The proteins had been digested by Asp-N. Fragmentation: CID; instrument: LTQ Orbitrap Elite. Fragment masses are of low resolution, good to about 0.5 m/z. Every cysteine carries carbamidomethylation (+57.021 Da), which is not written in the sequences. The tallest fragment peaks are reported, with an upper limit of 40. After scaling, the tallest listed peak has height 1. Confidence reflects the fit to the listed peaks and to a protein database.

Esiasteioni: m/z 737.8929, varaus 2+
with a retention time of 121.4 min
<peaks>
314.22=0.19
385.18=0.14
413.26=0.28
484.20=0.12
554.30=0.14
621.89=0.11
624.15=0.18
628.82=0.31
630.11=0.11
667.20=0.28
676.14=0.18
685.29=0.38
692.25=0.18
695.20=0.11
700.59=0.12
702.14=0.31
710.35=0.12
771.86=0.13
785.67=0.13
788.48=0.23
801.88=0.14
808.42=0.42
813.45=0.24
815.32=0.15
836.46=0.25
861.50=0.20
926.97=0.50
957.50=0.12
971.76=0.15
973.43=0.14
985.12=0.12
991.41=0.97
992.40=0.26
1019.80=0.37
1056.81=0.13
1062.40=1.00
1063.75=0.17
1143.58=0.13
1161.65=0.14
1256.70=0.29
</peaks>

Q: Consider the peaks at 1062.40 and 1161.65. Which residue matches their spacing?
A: With a residue mass of 99.07, valine (V) matches the gap of 99.25.

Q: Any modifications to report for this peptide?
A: Nope.

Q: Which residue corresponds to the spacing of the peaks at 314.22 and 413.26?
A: The gap amounts to 99.04; the matching residue is valine (V) at residue mass 99.07.

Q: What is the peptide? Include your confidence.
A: DVVVAPNLYGDILS (99%)

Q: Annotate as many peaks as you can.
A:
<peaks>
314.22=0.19 b3
385.18=0.14 a4
413.26=0.28 b4
484.20=0.12 b5
554.30=0.14 ?
621.89=0.11 ?
624.15=0.18 ?
628.82=0.31 ?
630.11=0.11 ?
667.20=0.28 y6
676.14=0.18 ?
685.29=0.38 ?
692.25=0.18 ?
695.20=0.11 b7
700.59=0.12 ?
702.14=0.31 ?
710.35=0.12 ?
771.86=0.13 ?
785.67=0.13 ?
788.48=0.23 ?
801.88=0.14 ?
808.42=0.42 b8
813.45=0.24 ?
815.32=0.15 ?
836.46=0.25 ?
861.50=0.20 ?
926.97=0.50 ?
957.50=0.12 ?
971.76=0.15 b9
973.43=0.14 y9-18
985.12=0.12 ?
991.41=0.97 y9
992.40=0.26 y9 M+1
1019.80=0.37 ?
1056.81=0.13 ?
1062.40=1.00 y10
1063.75=0.17 ?
1143.58=0.13 b11
1161.65=0.14 y11
1256.70=0.29 b12
</peaks>

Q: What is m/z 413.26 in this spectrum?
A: m/z 413.26 is identified as b4, representing the first 4 residues (DVVV), charge 1+.